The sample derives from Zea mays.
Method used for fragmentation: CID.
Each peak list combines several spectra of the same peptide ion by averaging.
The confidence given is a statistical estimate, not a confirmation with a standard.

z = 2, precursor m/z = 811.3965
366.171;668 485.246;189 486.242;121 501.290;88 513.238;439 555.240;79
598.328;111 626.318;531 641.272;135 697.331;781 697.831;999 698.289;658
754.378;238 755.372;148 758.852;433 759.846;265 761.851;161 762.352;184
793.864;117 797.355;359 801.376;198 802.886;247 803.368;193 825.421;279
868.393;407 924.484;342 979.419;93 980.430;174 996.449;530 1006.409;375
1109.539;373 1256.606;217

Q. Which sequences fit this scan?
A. VEHFIQAVGSYEDK (firm, 99%)

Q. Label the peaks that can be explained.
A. 641.272 = y5 | 698.289 = y6 | 797.355 = y7 | 868.393 = y8 | 996.449 = y9 | 1109.539 = y10 | 1256.606 = y11 | 697.331 = y12(2+) | 761.851 = y13(2+) | 366.171 = b3 | 513.238 = b4 | 626.318 = b5 | 754.378 = b6 | 825.421 = b7 | 924.484 = b8 | 979.419 = y9-NH3 | 485.246 = a4 | 598.328 = a5 | 486.242 = a4 isotope | 697.831 = y12(2+) isotope | 755.372 = b6 isotope | 762.352 = y13(2+) isotope

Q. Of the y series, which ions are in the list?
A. y5, y6, y7, y8, y9, y10, y11, y12 and y13.

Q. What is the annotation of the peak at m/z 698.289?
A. m/z 698.289 is identified as y6, representing the last 6 residues (GSYEDK), charge 1+.